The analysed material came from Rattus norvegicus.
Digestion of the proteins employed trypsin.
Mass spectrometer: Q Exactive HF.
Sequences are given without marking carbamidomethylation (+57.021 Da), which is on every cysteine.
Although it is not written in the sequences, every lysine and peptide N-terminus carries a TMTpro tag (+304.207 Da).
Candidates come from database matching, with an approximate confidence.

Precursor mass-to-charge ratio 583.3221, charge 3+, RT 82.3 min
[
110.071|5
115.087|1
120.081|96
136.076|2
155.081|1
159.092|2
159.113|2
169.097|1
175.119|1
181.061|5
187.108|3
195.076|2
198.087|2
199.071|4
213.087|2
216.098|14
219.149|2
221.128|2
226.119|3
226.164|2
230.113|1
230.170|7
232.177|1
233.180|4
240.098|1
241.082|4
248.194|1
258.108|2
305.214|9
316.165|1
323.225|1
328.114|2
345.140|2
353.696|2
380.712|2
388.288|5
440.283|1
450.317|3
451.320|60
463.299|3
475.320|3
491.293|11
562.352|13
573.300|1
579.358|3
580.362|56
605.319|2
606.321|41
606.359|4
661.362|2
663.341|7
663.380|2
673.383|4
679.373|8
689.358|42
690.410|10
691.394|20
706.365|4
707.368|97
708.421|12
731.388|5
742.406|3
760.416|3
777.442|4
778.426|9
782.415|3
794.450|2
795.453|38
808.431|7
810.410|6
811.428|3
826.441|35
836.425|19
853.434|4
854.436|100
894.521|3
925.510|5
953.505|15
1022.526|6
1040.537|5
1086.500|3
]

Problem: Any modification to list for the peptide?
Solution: Negative.

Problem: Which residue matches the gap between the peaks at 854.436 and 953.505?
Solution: A gap of 99.069 fits valine (V), residue mass 99.068.

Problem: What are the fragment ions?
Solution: 451.32 [y1 +K] | 226.16 [y1^2] | 580.36 [y2 +E] | 708.42 [y3 +Q] | 795.45 [y4 +S] | 894.52 [y5 +V] | 491.29 [b1 +W] | 606.32 [b2 +D] | 707.37 [b3 +T] | 854.44 [b4 +F] | 953.51 [b5 +V] | 1040.54 [b6 +S] | 562.35 [y2-H2O] | 690.41 [y3-H2O] | 691.39 [y3-NH3] | 777.44 [y4-H2O] | 778.43 [y4-NH3] | 689.36 [b3-H2O] | 836.43 [b4-H2O] | 1022.53 [b6-H2O] | 463.30 [a1] | 679.37 [a3] | 826.44 [a4] | 925.51 [a5] | 159.11 [int. VS-CO] | 169.10 [int. VS-H2O] | 187.11 [int. VS] | 198.09 [int. SQ-H2O] | 216.10 [int. SQ] | 230.11 [int. QE-CO] | 240.10 [int. QE-H2O] | 258.11 [int. QE] | 345.14 [int. SQE] | 120.08 [F immonium] | 159.09 [W immonium] | 305.21 [whole tag]

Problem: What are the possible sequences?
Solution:
1) WDTFVSQEK	0.99

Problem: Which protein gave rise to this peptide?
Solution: Adenylate kinase 5 (Ak5, A0A8I6GL77), residues 112 to 120.

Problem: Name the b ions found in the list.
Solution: b1, b2, b3, b4, b5 and b6.

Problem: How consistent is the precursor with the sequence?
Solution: theoretical_mz=583.3219; error=+0.4 ppm.